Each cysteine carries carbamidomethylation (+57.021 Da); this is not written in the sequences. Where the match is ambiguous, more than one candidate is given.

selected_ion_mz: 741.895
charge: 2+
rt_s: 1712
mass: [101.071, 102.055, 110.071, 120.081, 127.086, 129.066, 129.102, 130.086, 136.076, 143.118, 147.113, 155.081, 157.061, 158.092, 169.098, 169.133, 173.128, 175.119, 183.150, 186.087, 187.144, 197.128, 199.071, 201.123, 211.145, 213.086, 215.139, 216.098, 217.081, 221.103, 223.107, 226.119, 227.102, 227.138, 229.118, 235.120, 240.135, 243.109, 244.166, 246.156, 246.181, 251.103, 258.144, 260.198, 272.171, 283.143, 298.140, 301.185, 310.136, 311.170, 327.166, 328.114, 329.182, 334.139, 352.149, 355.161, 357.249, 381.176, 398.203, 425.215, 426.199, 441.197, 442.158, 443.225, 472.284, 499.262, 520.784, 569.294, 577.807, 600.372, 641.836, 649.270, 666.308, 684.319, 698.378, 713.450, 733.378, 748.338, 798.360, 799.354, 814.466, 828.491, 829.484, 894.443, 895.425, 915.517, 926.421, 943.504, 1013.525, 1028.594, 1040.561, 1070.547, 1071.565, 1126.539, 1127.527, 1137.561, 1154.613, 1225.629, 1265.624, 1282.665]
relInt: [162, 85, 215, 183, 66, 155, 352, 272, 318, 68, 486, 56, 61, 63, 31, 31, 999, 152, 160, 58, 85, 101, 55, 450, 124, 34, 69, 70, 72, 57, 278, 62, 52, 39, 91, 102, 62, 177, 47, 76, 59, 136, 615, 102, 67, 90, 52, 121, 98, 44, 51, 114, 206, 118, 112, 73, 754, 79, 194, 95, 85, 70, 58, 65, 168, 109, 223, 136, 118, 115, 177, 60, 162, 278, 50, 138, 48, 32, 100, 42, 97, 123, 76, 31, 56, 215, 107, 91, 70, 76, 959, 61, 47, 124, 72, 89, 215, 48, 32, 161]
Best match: SLGANPDDLKDPIK
Assignment confidence: confident
Bond coverage: 12 of 13; Measured neutral mass: 1481.775 Da
Labelled peaks: a2 = 173.128, y9 = 1040.561, y3 = 357.249, b3 = 258.144, y1 = 147.113, b2 = 201.123, y1-18 = 129.102, int. PDDLKD = 684.319, y1-17 = 130.086, y9(2+) = 520.784, y10 = 1154.613, b4 = 329.182, int. GAN = 243.109, y12(2+) = 641.836, int. GA-28 = 101.071, y12 = 1282.665, int. PI-28 = 183.150, int. GA = 129.066, y6 = 713.450, y10-17(2+) = 569.294, int. PI = 211.145, b11 = 1126.539, y7 = 828.491, a4 = 301.185, y10(2+) = 577.807, y5 = 600.372, int. PDD = 328.114, y2 = 260.198, b5-18 = 425.215, y8 = 943.504, int. DL = 229.118, b5-17 = 426.199, int. PDDL = 441.197, b5 = 443.225, int. AN-28 = 158.092, b3-18 = 240.135, int. NPDD = 442.158, int. AN = 186.087, y13(2+) = 698.378, parent-17(2+) = 733.378, b4-18 = 311.170, int. PD = 213.086

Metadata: The sample was taken from Homo sapiens. The spectra were recorded with HCD fragmentation.